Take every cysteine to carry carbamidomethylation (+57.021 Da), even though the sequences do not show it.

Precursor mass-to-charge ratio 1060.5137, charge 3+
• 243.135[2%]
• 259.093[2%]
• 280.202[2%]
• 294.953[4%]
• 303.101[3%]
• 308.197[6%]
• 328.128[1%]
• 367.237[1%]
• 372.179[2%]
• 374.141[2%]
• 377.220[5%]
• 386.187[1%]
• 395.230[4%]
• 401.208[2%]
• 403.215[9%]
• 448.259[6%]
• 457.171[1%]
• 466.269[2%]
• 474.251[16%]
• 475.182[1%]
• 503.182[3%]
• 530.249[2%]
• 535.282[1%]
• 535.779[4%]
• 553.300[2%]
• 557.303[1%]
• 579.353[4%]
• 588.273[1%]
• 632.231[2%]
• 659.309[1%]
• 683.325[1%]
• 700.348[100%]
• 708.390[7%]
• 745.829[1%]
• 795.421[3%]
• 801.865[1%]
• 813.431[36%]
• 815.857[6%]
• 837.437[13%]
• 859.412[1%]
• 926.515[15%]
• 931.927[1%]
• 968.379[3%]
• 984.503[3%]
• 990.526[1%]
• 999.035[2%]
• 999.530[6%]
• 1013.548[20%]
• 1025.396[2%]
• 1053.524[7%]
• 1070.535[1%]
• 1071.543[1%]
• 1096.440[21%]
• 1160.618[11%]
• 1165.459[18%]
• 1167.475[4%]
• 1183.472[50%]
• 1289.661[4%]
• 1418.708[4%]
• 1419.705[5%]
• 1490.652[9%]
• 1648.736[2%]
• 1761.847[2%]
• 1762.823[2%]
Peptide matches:
1. (+42.01)-MEAEEAQHGASPPISAIEEFSIIPEAPMR (confidence 0.99)
Mods: acetylation on the N-terminus
Elemental formula: C138H215N35O47S2
Matched intensity: 82%
Bond coverage: 19 of 28
Organism: Homo sapiens
Precursor neutral mass: 3178.519 Da
Residues whose order the peaks leave open: M1-E2, A6-H8, P12-I14, S15-A16, P24-E25, P27-R29
Assignments: 700.348 y_6 | 1183.472 b_11 | 813.431 y_7 | 1096.440 b_10 | 1013.548 y_9 | 1165.459 b_11-H2O | 474.251 y_4 | 926.515 y_8 | 1160.618 y_10 | 1490.652 b_14 | 403.215 y_3 | 815.857 b_16-H2O²⁺ | 308.197 int PPI | 1419.705 y_12+i | 395.230 int SPPI | 1418.708 y_12 | 1289.661 y_11 | 579.353 int PPISAI | 795.421 y_7-H2O | 303.101 b_2 | 503.182 b_4 | 968.379 b_8 | 372.179 int IEE | 374.141 b_3 | 1648.736 b_16 | 401.208 int SAIE | 632.231 b_5 | 243.135 int IE | 1025.396 b_9 | 999.035 y_18²⁺ | 466.269 int PPISA | 259.093 int EE | 745.829 b_14²⁺ | 683.325 y_6-NH3 | 386.187 y_3-NH3 | 990.526 y_18-NH3²⁺

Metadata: The biological source of the sample is Homo sapiens. Proteins were digested with trypsin. Which fragmentation method? HCD.